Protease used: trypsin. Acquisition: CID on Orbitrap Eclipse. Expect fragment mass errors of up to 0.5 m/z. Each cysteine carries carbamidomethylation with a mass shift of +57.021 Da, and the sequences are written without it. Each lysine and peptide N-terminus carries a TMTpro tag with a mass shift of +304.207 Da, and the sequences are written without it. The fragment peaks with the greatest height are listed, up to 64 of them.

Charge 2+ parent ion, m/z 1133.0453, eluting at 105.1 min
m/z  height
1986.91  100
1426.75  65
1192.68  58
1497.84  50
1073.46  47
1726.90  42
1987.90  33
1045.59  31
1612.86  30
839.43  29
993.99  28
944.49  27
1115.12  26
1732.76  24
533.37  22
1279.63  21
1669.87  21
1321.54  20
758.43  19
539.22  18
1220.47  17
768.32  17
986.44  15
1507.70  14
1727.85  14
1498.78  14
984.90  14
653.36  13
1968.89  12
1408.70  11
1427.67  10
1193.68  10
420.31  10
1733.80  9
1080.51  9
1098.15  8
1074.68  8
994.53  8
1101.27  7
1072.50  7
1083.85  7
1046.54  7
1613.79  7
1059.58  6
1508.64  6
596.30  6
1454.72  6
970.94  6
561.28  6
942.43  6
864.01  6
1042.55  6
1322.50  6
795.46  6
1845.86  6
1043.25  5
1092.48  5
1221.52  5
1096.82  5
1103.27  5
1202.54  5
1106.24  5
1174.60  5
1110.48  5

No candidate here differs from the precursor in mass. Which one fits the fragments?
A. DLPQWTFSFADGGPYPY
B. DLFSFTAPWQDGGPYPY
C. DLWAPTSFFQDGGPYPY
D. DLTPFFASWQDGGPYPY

Choose A, DLPQWTFSFADGGPYPY.

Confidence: secure, 99%
Fragment annotation: 420.31 b(1); 533.37 b(2); 539.22 y(4); 596.30 y(5); 653.36 y(6); 758.43 b(4); 768.32 y(7); 839.43 y(8); 944.49 b(5); 986.44 y(9); 1045.59 b(6); 1046.54 b(6) 13C; 1073.46 y(10); 1174.60 b(7)-H2O; 1192.68 b(7); 1193.68 b(7) 13C; 1202.54 y(11)-H2O; 1220.47 y(11); 1221.52 y(11) 13C; 1279.63 b(8); 1321.54 y(12); 1322.50 y(12) 13C; 1408.70 b(9)-H2O; 1426.75 b(9); 1427.67 b(9) 13C; 1497.84 b(10); 1498.78 b(10) 13C; 1507.70 y(13); 1508.64 y(13) 13C; 1612.86 b(11); 1613.79 b(11) 13C; 1669.87 b(12); 1726.90 b(13); 1727.85 b(13) 13C; 1732.76 y(15); 1733.80 y(15) 13C; 1845.86 y(16); 1968.89 b(15)-H2O; 1986.91 b(15); 1987.90 b(15) 13C